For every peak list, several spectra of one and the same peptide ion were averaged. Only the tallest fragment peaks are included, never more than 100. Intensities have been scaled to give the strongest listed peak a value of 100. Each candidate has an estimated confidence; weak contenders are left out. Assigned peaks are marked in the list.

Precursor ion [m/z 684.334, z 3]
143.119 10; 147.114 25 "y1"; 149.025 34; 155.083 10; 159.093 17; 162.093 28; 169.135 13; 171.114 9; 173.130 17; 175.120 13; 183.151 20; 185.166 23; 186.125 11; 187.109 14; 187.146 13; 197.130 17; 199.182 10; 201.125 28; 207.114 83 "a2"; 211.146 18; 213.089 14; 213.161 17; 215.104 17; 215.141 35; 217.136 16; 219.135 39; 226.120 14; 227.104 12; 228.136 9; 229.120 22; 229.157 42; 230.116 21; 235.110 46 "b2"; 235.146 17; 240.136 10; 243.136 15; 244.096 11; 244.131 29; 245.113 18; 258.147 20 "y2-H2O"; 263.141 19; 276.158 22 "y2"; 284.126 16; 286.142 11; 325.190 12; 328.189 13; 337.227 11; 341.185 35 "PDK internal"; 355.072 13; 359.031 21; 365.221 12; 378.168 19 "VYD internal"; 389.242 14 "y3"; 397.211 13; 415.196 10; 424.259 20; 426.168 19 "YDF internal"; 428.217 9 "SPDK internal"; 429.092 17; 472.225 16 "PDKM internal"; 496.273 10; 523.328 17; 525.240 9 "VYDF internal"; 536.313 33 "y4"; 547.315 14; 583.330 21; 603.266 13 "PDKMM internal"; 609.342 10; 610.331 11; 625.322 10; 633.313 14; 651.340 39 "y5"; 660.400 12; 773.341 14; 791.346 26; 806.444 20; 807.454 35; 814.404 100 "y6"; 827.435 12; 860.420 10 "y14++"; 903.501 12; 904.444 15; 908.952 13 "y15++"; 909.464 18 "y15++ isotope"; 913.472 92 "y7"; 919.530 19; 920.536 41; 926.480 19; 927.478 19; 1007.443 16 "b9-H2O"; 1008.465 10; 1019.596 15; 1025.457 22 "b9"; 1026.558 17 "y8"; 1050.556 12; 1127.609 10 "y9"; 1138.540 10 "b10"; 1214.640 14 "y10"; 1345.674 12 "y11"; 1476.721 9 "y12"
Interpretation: FSPDKMMSTIVYDFIEK
Reliability: 99%
Modifications: none
Molecular formula: C94H143N19O28S2
Theoretical neutral mass: 2049.9791 Da
Matched intensity: 38%

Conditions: The biological source of the sample is Escherichia coli. These are HCD spectra.